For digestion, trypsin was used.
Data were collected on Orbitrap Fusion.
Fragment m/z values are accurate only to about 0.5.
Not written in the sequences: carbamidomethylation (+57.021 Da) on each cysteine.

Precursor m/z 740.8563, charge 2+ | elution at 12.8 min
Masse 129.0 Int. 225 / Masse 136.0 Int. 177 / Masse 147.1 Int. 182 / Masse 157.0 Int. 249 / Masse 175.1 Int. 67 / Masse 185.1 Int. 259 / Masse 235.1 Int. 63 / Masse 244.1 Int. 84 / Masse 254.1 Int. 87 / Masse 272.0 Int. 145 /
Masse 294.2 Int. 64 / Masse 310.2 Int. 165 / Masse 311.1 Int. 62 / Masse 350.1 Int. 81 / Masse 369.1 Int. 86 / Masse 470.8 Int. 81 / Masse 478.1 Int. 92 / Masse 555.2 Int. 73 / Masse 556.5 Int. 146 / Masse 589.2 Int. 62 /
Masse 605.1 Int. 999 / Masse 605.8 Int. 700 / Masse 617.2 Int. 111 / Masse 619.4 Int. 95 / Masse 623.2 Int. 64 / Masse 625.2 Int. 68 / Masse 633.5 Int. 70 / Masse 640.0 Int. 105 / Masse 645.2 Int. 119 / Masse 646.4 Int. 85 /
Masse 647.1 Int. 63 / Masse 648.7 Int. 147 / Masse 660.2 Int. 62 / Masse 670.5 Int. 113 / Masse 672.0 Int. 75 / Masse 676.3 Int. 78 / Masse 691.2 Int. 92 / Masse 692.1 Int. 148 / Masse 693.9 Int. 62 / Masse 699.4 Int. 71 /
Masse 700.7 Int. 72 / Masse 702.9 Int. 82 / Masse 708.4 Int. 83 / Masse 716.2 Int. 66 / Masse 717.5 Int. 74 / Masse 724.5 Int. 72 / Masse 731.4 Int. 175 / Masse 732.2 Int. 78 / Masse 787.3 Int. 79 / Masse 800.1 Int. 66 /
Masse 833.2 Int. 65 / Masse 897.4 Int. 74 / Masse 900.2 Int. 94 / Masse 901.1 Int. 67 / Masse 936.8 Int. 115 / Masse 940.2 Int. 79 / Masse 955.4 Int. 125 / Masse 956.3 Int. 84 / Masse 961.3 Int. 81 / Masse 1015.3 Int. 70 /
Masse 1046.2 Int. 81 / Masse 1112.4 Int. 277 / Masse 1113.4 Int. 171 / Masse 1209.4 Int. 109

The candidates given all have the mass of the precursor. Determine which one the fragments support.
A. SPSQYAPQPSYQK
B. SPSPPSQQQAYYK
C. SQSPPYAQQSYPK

Answer: B, SPSPPSQQQAYYK. Matched b and y ions by option: 8 for A, 13 for B and 5 for C.

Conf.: very strong, 99%
Peak assignments:
y1-H2O+ 129.0
Y immonium 136.0
y1+ 147.1
a2+ 157.0
b2+ 185.1
a3+ 244.1
b3-H2O+ 254.1
b3+ 272.0
y2+ 310.2
b4+ 369.1
y10++ 605.1
y11++ 648.7
y8+ 1015.3
y9+ 1112.4
y9+ iso1 1113.4
y10+ 1209.4